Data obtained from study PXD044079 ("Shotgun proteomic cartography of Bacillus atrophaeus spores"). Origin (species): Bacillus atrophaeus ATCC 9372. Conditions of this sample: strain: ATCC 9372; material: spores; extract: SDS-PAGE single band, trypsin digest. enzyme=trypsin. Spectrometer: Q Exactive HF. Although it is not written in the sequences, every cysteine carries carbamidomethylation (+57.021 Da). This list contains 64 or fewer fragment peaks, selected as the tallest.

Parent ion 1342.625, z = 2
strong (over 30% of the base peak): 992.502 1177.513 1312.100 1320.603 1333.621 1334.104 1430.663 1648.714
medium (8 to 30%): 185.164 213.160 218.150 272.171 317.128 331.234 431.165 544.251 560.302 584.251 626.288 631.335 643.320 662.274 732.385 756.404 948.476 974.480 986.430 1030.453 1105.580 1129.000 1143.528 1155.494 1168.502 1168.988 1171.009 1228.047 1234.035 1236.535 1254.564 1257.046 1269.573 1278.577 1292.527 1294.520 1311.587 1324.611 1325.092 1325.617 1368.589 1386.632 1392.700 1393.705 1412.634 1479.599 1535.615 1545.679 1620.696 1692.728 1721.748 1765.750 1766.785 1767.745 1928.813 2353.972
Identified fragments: 218.150 -> y2 +AK, 331.234 -> y3 +L, 560.302 -> y6 +GGD, 631.335 -> y7 +A, 732.385 -> y8 +T, 992.502 -> y10 +PY, 1105.580 -> y11 +L, 1392.700 -> y13 +WT, 1545.679 -> y14 +D(+37.95), 1765.750 -> y16 +GY, 1928.813 -> y17 +Y, 1171.009 -> y21^2, 1236.535 -> y22^2 +M, 213.160 -> b2 +IV, 643.320 -> b6, 756.404 -> b7 +L, 1292.527 -> b11, 1692.728 -> b14 +WTL, 2353.972 -> b21, 974.480 -> y10-H2O, 1228.047 -> y22-NH3^2, 626.288 -> b6-NH3, 185.164 -> a2, 1333.621 -> parent-H2O^2, 1334.104 -> parent-NH3^2, 317.128 -> int. MGQ, 431.165 -> int. MGQN, 1393.705 -> y13+i
Possible identities: {"IVMGQNLYGYDWTLPYTAGGDLAK with a calcium ion in place of two protons (+37.947 Da); the site is not settled": "90%"}
Source protein: Spore peptidoglycan hydrolase (BATR1942_18690, A0ABN3ZFU9)
Position in protein: 311-334
Observed mass: 2683.235 Da